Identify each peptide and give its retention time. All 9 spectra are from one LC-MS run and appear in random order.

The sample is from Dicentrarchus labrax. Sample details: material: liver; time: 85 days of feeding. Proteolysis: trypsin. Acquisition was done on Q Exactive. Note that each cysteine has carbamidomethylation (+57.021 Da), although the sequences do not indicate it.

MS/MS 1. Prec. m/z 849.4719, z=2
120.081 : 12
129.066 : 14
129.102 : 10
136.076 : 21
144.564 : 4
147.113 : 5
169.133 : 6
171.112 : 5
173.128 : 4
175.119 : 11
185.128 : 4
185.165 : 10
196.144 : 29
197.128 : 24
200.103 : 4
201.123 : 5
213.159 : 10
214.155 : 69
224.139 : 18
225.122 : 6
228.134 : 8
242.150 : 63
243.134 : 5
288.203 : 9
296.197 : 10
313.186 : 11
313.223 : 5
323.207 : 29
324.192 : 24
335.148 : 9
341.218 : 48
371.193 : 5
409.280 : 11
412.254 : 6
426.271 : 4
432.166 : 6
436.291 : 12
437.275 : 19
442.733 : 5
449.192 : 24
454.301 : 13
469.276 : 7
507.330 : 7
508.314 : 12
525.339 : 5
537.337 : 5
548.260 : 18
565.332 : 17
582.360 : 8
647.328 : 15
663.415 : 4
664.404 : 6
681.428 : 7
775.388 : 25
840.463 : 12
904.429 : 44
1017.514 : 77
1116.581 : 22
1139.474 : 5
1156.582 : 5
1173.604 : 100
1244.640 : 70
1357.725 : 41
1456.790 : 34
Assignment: QIVLAGVLEQVVNCR, probability 0.99
Fragment matches:
129.066,AG internal
175.119,y1
185.128,LA internal
185.165,IV-CO internal
213.159,IV internal
214.155,a2
224.139,b2-H2O
225.122,b2-NH3
228.134,QV internal
242.150,b2
243.134,LE internal
313.186,VVN internal
313.223,a3
323.207,b3-H2O
324.192,b3-NH3
335.148,y2
341.218,b3
371.193,LEQ internal
432.166,y3-NH3
436.291,b4-H2O
437.275,b4-NH3
449.192,y3
454.301,b4
507.330,b5-H2O
508.314,b5-NH3
525.339,b5
548.260,y4
565.332,b6-NH3
582.360,b6
647.328,y5
663.415,b7-H2O
664.404,b7-NH3
681.428,b7
775.388,y6
840.463,precursor-H2O^2+
904.429,y7
1017.514,y8
1116.581,y9
1156.582,y10-NH3
1173.604,y10
1244.640,y11
1357.725,y12
1456.790,y13
RT: 137.8 min

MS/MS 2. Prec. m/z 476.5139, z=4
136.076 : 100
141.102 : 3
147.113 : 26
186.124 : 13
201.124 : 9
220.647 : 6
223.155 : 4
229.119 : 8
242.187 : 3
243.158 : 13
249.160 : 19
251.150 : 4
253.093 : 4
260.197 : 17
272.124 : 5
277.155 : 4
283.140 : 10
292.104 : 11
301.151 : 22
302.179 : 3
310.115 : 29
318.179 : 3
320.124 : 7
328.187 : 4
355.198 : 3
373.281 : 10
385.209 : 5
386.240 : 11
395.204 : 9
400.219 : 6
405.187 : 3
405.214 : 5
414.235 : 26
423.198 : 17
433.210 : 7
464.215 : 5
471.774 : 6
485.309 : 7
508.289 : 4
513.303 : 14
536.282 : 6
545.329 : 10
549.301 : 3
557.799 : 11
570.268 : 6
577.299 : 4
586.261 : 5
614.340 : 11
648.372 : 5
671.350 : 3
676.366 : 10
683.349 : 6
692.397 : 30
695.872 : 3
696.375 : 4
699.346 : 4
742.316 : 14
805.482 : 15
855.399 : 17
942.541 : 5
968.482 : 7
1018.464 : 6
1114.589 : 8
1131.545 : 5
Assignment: GKDIVYIGDHIFGDILK, probability 0.99
Fragment matches:
136.076,immonium Y
147.113,y1
186.124,b2
201.124,DI-CO internal
223.155,HI-CO internal
229.119,DI internal
242.187,y2-H2O
249.160,YI-CO internal
251.150,HI internal
253.093,DH internal
260.197,y2
277.155,YI internal
283.140,b3-H2O
301.151,b3
310.115,GDH internal
318.179,IFG internal
320.124,FGD internal
328.187,DIV internal
373.281,y3
386.240,a4
414.235,b4
423.198,IGDH internal
433.210,IFGD internal
471.774,y8^2+
485.309,a5
513.303,b5
545.329,y5
557.799,y10^2+
614.340,y11^2+
648.372,a6
671.350,b12-NH3^2+
676.366,b6
692.397,y6
695.872,y12^2+
696.375,y12^2+ iso1
805.482,y7
942.541,y8
1114.589,y10
RT: 117.3 min

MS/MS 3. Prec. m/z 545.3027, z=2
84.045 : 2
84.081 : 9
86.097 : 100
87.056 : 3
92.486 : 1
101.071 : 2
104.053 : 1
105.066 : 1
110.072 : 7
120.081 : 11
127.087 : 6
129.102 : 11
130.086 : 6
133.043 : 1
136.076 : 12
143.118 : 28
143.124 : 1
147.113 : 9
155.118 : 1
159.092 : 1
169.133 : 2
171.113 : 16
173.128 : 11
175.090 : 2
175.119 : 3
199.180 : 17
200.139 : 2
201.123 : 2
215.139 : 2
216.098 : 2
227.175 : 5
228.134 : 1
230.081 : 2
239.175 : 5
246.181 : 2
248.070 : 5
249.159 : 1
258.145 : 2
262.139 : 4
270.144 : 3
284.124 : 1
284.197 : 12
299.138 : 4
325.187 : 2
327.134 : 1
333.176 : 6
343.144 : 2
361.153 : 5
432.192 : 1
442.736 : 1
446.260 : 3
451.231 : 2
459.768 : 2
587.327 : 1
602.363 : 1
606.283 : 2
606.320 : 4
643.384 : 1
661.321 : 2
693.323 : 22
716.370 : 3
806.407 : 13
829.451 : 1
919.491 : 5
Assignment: GLLLSCIADK, probability 0.99
Fragment matches:
84.081,immonium K-NH3
86.097,immonium L/I
129.102,y1-H2O
130.086,y1-NH3
133.043,immonium C(cam)
143.118,a2
147.113,y1
171.113,b2
173.128,LS-CO internal
199.180,LL-CO internal
201.123,LS internal
227.175,LL internal
248.070,SC internal
262.139,y2
284.197,b3
333.176,y3
343.144,LSC-H2O internal
361.153,LSC internal
432.192,SCIA internal
446.260,y4
693.323,y6
806.407,y7
919.491,y8
RT: 83.7 min

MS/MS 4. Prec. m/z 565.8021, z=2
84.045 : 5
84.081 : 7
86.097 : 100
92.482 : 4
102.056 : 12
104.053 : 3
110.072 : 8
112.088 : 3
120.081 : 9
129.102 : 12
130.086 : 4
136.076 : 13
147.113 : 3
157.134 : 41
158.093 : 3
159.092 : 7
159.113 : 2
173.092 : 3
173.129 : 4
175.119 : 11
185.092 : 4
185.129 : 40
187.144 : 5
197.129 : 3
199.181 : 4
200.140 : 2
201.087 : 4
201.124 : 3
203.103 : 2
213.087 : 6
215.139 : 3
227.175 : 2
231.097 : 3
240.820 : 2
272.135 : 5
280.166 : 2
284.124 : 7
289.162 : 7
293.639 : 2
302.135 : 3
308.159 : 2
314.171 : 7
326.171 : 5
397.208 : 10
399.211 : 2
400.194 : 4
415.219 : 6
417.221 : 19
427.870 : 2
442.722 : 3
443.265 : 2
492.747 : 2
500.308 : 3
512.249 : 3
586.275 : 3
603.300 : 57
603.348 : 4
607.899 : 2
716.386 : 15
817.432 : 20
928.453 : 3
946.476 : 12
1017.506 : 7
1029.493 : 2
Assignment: LAETIWQNR, probability 0.99
Fragment matches:
84.045,immonium E-H2O
86.097,immonium L/I
102.056,immonium E
112.088,immonium R-NH3
157.134,a2
158.093,y1-NH3
159.092,immonium W
173.092,AE-CO internal
175.119,y1
185.129,b2
187.144,TI-CO internal
197.129,TI-H2O internal
201.087,AE internal
203.103,ET-CO internal
213.087,ET-H2O internal
215.139,TI internal
231.097,ET internal
272.135,y2-NH3
284.124,AET-H2O internal
289.162,y2
293.639,y4-NH3^2+
302.135,AET internal
314.171,b3
397.208,b4-H2O
399.211,y3-H2O
400.194,y3-NH3
415.219,b4
417.221,y3
586.275,y4-NH3
603.300,y4
716.386,y5
817.432,y6
946.476,y7
1017.506,y8
RT: 61.3 min

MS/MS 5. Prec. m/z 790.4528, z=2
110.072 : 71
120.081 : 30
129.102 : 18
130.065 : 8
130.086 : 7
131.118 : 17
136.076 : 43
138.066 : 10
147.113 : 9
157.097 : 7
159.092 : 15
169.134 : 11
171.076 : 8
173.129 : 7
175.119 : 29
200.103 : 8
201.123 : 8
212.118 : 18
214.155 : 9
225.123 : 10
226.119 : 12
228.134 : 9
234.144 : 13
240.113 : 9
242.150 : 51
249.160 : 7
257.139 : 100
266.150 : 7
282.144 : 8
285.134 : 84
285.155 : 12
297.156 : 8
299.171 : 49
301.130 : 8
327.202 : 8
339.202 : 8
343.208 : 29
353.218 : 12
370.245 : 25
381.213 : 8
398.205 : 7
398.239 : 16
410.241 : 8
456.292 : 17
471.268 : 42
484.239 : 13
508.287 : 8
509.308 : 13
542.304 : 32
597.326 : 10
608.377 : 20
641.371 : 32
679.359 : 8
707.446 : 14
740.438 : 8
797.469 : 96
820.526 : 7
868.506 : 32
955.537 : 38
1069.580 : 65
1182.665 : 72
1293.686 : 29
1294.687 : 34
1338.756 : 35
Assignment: LQGVLNSAPLMLPAR, probability 0.99
Fragment matches:
129.102,GV-CO internal
157.097,GV internal
175.119,y1
214.155,a2
225.123,b2-NH3
228.134,LN internal
242.150,b2
282.144,b3-NH3
285.155,QGV internal
299.171,b3
327.202,VLN internal
343.208,y3
370.245,a4
381.213,b4-NH3
398.239,b4
456.292,y4
641.371,y12^2+
797.469,y7
868.506,y8
955.537,y9
1069.580,y10
1182.665,y11
1338.756,y13
RT: 107.6 min

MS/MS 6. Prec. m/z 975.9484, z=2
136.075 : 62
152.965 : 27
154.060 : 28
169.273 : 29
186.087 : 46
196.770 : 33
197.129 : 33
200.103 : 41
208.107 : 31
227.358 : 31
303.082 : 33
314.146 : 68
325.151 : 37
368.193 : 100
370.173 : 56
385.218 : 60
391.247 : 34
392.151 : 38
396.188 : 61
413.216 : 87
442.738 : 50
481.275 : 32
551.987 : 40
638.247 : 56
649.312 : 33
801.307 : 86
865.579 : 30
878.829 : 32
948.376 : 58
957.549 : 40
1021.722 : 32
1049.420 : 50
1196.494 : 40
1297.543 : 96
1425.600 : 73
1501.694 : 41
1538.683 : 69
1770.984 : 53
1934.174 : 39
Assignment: AGANVLQTFTFYCSEDK, probability 0.99
Fragment matches:
136.075,immonium Y
186.087,AN internal
200.103,b3
314.146,b4
385.218,a5
396.188,b5-NH3
413.216,b5
638.247,y5
801.307,y6
948.376,y7
1049.420,y8
1196.494,y9
1297.543,y10
1425.600,y11
1538.683,y12
RT: 117.6 min

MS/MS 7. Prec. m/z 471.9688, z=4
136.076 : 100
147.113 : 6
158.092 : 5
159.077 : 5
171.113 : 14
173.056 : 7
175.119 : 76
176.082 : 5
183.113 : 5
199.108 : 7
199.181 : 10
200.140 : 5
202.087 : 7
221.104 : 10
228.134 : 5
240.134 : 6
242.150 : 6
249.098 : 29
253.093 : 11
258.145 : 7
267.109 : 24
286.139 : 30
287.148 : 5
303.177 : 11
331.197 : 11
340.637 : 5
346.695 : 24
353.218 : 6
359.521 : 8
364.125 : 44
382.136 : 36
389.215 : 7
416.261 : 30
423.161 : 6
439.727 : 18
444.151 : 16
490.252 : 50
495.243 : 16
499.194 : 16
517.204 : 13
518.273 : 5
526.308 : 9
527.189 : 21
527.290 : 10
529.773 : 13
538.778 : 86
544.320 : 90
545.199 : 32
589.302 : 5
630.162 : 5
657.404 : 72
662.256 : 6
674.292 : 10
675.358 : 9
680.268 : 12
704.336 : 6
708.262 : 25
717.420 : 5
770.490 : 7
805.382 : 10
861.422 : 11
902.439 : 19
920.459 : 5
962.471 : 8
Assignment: EHDYYTPTGEFRVDR, probability 0.99
Fragment matches:
136.076,immonium Y
158.092,y1-NH3
159.077,TG internal
171.113,TP-CO internal
175.119,y1
199.108,TP internal
249.098,b2-H2O
253.093,HD internal
267.109,b2
346.695,y5^2+
359.521,y9^3+
364.125,b3-H2O
382.136,b3
389.215,y3
439.727,y7^2+
490.252,y8^2+
517.204,a4
518.273,FRVD internal
527.189,b4-H2O
529.773,y9-H2O^2+
538.778,y9^2+
545.199,b4
589.302,y10^2+
675.358,y5-NH3
680.268,a5
708.262,b5
861.422,y7-NH3
962.471,y8-NH3
RT: 52.9 min

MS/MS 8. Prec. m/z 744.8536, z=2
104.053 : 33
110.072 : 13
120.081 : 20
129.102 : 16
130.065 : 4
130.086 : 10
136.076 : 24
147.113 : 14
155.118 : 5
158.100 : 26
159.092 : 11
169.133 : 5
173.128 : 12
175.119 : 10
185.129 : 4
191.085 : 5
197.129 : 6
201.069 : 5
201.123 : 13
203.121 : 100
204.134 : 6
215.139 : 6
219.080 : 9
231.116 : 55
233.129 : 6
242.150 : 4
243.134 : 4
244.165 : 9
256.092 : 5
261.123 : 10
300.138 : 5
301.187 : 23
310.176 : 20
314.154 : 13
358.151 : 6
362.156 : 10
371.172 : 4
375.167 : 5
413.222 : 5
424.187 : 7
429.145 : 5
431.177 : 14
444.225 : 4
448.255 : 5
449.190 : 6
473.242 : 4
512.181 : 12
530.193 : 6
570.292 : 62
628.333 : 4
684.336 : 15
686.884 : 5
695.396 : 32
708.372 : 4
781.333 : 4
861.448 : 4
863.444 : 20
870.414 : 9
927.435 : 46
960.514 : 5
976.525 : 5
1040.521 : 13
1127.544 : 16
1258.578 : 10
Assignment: MVMSIGWNPYYK, probability 0.99
Fragment matches:
104.053,immonium M
129.102,y1-H2O
130.086,y1-NH3
136.076,immonium Y
147.113,y1
159.092,immonium W
173.128,SI-CO internal
191.085,MS-CO internal
201.069,MS-H2O internal
201.123,SI internal
203.121,a2
219.080,MS internal
231.116,b2
233.129,PY-CO internal
261.123,PY internal
310.176,y2
358.151,GWN internal
362.156,b3
375.167,NPY internal
424.187,PYY internal
431.177,b4-H2O
444.225,SIGW internal
449.190,b4
473.242,y3
570.292,y4
684.336,y5
870.414,y6
927.435,y7
1040.521,y8
1127.544,y9
RT: 109.3 min

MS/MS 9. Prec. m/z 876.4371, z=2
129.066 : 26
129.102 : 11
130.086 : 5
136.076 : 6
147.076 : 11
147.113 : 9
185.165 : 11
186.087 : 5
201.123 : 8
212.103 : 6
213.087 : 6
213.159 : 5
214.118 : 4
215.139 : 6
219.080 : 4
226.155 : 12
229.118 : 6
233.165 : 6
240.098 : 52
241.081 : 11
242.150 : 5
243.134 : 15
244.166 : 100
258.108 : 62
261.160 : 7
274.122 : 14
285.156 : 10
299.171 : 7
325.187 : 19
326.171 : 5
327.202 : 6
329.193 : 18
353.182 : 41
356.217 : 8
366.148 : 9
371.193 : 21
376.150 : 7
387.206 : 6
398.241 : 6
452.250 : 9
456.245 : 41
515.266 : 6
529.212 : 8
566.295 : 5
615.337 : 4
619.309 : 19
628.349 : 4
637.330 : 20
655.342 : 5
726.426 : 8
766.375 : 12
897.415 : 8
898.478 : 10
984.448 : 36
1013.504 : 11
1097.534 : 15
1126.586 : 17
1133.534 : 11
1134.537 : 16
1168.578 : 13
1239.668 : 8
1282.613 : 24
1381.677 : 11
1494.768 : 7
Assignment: EQIVNAISMFYPDPK, probability 0.99
Fragment matches:
129.102,y1-H2O
130.086,y1-NH3
136.076,immonium Y
147.113,y1
185.165,IV-CO internal
186.087,NA internal
201.123,IS internal
213.087,PD internal
213.159,IV internal
214.118,VN internal
219.080,SM internal
226.155,y2-H2O
240.098,b2-H2O
241.081,b2-NH3
242.150,QI internal
244.166,y2
258.108,b2
285.156,VNA internal
299.171,NAI internal
327.202,IVN internal
353.182,b3-H2O
366.148,SMF internal
371.193,b3
376.150,YPD internal
398.241,IVNA internal
452.250,b4-H2O
456.245,y4
529.212,SMFY internal
566.295,b5-H2O
619.309,y5
637.330,b6-H2O
655.342,b6
766.375,y6
897.415,y7
984.448,y8
1097.534,y9
1168.578,y10
1282.613,y11
1381.677,y12
1494.768,y13
RT: 129.4 min